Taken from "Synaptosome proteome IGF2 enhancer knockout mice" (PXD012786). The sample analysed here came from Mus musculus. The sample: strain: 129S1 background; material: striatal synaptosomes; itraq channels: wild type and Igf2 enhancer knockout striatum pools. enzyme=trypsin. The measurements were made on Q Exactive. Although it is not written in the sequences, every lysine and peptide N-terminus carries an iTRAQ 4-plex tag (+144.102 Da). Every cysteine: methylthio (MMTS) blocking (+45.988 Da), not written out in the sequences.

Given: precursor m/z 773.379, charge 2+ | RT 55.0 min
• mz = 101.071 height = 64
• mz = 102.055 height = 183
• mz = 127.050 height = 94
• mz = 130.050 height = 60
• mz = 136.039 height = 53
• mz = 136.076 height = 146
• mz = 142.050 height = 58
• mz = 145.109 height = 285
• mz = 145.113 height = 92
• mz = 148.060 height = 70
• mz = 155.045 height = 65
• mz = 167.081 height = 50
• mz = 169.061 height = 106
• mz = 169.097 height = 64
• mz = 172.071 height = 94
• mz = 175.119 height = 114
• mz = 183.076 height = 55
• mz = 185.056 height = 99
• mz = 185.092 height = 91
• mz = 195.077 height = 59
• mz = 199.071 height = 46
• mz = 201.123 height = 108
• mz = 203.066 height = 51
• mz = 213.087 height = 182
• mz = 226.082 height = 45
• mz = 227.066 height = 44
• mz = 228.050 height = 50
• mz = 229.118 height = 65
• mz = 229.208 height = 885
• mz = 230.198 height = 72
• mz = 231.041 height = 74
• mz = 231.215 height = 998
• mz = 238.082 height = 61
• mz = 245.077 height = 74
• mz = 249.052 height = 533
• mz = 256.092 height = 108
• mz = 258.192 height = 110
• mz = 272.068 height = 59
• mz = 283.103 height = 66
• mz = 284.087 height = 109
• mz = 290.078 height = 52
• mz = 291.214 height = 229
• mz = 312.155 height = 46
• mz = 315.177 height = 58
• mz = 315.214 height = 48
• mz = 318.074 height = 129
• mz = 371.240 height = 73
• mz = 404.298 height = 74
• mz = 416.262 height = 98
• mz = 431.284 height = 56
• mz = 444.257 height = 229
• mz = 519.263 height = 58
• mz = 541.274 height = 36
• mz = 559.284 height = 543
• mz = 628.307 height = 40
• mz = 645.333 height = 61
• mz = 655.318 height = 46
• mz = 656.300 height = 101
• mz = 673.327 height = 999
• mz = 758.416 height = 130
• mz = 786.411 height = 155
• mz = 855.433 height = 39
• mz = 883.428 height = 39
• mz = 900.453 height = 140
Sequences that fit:
1. LGEDNINVVEGNE: secure, 99%
Molecular formula: C61[13C]3H104N17[15N]O26; Share of listed intensity explained: 38%; Cleavages seen: 8 of 12; Species: Bos taurus
Annotation:
mz,ion
102.055,imm E
130.050,y1-H2O
145.109,tag ion
148.060,y1
230.198,a1
245.077,y2-NH3
258.192,b1
315.214,b2
416.262,a3
444.257,b3
541.274,b4-H2O
559.284,b4
645.333,a5
655.318,b5-H2O
656.300,b5-NH3
673.327,b5
758.416,a6
786.411,b6
883.428,b7-NH3
900.453,b7